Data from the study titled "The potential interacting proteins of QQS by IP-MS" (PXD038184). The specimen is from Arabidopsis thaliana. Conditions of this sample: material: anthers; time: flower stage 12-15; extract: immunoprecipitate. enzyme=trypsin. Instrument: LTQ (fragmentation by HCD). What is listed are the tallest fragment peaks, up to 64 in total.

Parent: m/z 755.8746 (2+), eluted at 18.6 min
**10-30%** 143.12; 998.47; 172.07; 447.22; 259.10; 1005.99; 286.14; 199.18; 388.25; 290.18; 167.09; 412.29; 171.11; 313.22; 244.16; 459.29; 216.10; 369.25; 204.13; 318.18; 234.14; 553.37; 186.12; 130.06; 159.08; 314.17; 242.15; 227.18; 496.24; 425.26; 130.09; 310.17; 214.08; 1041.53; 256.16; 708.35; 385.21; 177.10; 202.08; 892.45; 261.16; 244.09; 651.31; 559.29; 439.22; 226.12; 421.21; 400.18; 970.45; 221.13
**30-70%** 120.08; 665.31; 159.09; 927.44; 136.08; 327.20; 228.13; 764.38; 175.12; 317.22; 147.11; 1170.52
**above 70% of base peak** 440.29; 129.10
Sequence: LGGLD(cam)AYVSGSAESK, good, 90%
Mods: carbamidomethylation on D5; Theoretical neutral mass: 1509.7311 Da; Error: +2.3 ppm; Matched intensity: 33%; Cleavages seen: 9 of 14; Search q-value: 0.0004; Precursor neutral mass: 1509.735 Da
Assignments: y1 (147.11) | y2 (234.14) | y7 (665.31) | y8 (764.38) | y9 (927.44) | y10 (998.47) | y11 (1170.52) | b2 (171.11) | b3 (228.13) | y1-H2O (129.10) | y1-NH3 (130.09) | a2 (143.12) | int(GSA) (216.10) | int(GGLD(cam)) (400.18) | int(AYVS) (421.21) | imm(Y) (136.08)